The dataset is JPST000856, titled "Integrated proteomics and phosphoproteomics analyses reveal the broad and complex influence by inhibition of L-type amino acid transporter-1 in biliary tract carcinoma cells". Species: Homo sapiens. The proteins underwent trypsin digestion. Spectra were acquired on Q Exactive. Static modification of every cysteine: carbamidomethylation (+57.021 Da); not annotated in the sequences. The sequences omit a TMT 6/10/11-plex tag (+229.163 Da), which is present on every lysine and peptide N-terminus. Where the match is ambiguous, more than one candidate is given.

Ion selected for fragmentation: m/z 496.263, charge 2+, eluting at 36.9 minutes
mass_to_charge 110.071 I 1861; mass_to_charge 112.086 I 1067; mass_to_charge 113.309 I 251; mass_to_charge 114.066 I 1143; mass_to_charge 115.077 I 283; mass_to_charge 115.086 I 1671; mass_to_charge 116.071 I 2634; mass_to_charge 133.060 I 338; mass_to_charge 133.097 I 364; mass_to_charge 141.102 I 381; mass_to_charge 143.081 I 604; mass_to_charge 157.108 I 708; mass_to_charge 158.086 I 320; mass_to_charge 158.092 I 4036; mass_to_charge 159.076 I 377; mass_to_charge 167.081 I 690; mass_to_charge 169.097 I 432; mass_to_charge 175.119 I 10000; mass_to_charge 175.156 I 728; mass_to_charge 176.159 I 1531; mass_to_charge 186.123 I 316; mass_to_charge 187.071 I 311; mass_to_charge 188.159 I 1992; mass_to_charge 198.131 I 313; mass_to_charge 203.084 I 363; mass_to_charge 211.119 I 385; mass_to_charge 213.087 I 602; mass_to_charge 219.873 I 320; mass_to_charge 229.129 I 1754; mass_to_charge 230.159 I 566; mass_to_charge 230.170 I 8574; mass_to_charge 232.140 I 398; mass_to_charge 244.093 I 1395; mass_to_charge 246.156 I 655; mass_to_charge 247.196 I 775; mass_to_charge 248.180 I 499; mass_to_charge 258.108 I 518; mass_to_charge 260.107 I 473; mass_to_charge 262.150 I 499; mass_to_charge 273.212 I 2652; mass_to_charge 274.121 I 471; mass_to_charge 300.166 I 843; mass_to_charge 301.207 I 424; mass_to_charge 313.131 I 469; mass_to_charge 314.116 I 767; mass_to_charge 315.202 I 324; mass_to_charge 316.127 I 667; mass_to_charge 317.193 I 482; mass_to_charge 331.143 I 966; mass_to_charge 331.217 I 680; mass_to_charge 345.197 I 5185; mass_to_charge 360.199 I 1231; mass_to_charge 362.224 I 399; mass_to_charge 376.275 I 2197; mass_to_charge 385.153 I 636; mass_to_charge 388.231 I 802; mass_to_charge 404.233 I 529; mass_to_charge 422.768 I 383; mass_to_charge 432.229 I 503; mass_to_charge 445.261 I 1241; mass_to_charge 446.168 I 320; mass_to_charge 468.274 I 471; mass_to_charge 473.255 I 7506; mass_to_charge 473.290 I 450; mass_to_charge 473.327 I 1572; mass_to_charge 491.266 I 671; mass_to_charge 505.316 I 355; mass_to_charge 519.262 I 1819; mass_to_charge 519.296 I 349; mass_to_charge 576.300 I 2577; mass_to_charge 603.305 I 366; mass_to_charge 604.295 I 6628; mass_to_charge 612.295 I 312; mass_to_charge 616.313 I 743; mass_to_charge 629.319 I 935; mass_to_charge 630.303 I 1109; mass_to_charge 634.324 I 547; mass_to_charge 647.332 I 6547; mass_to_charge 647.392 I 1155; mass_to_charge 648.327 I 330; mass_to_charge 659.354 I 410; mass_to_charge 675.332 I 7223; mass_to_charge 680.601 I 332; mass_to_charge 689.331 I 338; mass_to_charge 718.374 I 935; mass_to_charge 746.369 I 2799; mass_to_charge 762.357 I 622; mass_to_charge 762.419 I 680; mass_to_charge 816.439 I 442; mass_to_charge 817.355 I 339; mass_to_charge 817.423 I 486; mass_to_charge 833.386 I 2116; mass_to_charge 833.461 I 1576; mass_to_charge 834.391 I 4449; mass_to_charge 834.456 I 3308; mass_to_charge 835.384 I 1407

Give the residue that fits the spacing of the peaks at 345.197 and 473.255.
The step is 128.058; glutamine (Q) has residue mass 128.059 and matches it.

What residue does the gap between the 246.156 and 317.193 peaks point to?
The separation is 71.037, consistent with alanine (A) at residue mass 71.037.

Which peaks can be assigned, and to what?
112.086 imm. R-17, 115.086 internal-AA-28, 143.081 internal-AA, 157.108 y1-18, 158.092 y1-17, 175.119 y1, 203.084 internal-MA, 229.129 y2-17, 230.170 cleaved tag, 246.156 y2, 260.107 internal-QM, 274.121 internal-MAA, 300.166 y3-17, 317.193 y3, 331.143 internal-QMA, 345.197 b1, 388.231 y4, 445.261 a2, 473.255 b2, 576.300 a3, 604.295 b3, 630.303 y6-17, 647.332 y6, 675.332 b4, 718.374 a5, 746.369 b5

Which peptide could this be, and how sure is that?
DQMAAAR (99%)

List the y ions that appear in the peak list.
y1, y2, y3, y4 and y6.